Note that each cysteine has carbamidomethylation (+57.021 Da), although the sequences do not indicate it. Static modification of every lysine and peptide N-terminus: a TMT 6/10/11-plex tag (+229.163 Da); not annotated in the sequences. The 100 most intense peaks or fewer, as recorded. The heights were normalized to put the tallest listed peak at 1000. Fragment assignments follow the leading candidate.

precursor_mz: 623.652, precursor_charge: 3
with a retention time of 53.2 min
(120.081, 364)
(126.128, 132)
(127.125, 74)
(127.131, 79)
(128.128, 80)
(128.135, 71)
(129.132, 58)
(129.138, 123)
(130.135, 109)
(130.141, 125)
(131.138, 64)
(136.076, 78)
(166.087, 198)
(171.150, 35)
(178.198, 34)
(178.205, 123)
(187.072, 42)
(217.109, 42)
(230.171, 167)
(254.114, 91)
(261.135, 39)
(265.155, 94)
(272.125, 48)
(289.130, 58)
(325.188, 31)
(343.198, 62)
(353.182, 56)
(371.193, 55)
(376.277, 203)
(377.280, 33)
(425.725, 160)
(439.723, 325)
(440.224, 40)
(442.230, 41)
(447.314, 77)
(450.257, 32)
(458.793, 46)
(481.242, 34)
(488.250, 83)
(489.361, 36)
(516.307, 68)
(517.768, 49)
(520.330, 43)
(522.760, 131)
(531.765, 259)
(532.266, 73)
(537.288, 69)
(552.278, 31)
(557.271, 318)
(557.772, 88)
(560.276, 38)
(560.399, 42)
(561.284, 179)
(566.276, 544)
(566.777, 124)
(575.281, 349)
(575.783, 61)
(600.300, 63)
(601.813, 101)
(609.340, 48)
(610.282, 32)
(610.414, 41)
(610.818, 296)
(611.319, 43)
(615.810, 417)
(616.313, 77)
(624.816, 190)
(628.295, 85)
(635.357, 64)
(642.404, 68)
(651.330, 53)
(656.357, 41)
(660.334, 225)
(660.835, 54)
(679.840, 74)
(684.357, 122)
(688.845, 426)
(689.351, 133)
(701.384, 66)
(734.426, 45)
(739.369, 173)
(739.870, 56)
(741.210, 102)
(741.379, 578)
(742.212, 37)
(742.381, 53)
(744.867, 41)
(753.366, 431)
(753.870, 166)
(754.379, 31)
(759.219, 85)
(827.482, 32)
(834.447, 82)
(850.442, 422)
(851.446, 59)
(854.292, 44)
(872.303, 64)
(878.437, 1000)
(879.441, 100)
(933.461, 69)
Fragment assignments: 878.437 b6+, 741.379 b5+, 566.276 b9-H2O++, 753.366 b13++, 688.845 b12++, 850.442 a6+, 615.810 b10-H2O++, 120.081 imm(F), 575.281 b9++, 439.723 b6++, 531.765 b8++, 660.334 b11++, 166.087 y1+, 230.171 whole tag, 753.870 b13++ M+1, 689.351 b12++ M+1, 126.128 tag reporter, 522.760 b8-H2O++, 130.141 tag reporter, 566.777 b9-H2O++ M+1, 129.138 tag reporter, 684.357 b4+, 130.135 tag reporter, 879.441 b6+ M+1, 265.155 y2+, 254.114 int PSS-H2O, 488.250 b7++, 128.128 tag reporter, 127.131 tag reporter, 136.076 imm(Y), 616.313 b10-H2O++ M+1, 127.125 tag reporter, 679.840 b12-H2O++, 532.266 b8++ M+1, 128.135 tag reporter, 537.288 b3+, 131.138 tag reporter, 575.783 b9++ M+1, 851.446 a6+ M+1, 129.132 tag reporter, 371.193 int PSSV, 660.835 b11++ M+1, 651.330 b11-H2O++, 742.381 b5+ M+1, 272.125 int PSS, 187.072 int GE, 442.230 int PSSVA, 440.224 b6++ M+1, 450.257 b2+
Best match: GYSFGHPSSVAGEVVF - 99%
Formula: C84[13C]4H126N19[15N]O25; Calculated mass: 1867.9308 Da; Intensity explained: 69%; From protein: Carbamoyl-phosphate synthase [ammonia], mitochondrial (Cps1, Q8C196); Neutral mass: 1867.934 Da; Specificity: one end was not made by the enzyme; Order taken from the database: G1-Y2, V10-A11

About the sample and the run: organism=Mus musculus. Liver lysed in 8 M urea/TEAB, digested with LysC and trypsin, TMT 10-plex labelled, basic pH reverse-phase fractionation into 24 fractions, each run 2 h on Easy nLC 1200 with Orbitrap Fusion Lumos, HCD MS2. The sample: run type: fraction series; material: liver; genotype: Hlcs floxed; time: 24 h fasted; tmt mix: eGFP-injected control and iCre-injected Hlcs liver knockout; fraction: 2. Proteolysis was carried out with trypsin. Acquired on Orbitrap Fusion Lumos with HCD.